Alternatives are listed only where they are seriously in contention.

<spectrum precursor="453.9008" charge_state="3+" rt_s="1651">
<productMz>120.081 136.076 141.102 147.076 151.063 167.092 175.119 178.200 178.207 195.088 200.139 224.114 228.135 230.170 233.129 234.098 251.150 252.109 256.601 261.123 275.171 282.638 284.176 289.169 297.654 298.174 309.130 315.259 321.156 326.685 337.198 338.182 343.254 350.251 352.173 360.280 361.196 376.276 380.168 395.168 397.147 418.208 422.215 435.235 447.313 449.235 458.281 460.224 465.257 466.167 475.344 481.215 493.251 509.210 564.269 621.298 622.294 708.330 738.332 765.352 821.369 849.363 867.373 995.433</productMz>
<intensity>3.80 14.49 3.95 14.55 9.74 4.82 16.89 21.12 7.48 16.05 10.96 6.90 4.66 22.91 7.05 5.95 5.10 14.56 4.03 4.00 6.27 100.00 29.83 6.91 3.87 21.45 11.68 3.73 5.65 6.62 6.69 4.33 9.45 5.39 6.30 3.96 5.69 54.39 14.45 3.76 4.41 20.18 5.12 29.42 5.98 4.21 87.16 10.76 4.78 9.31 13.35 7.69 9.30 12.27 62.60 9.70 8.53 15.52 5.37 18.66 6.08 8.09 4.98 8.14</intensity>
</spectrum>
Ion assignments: 175.119 -> y1 +R, 338.182 -> y2 +Y, 435.235 -> y3 +P, 621.298 -> y5 +GE, 708.330 -> y6 +S, 765.352 -> y7 +G, 343.254 -> b1 +[+229.1629]-L, 458.281 -> b2 +D, 298.174 -> b3^2 +H, 326.685 -> b4^2 +G, 321.156 -> y2-17, 418.208 -> y3-17, 289.169 -> b3-18^2, 361.196 -> b5-18^2, 315.259 -> a1, 167.092 -> internal-HG-28, 195.088 -> internal-HG, 233.129 -> internal-PY-28, 261.123 -> internal-PY, 397.147 -> internal-DHGS, 136.076 -> imm(Y), 230.170 -> tag ion
Proposed sequence: [+229.1629]-LDHGSGEPYR
Estimated confidence: near certain
Molecular formula: C56[13C]4H91N16[15N]O19 | Calculated monoisotopic mass: 1358.6782 Da | Error: +1.8 ppm | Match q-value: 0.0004 | Protein: TSC22 domain family protein 2 (Tsc22d2, E9Q7M2) | Protein positions: 155-164

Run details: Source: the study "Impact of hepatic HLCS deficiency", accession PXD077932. This sample is of Mus musculus origin. Proteins were cut into peptides with trypsin. Acquired on Orbitrap Fusion Lumos with HCD.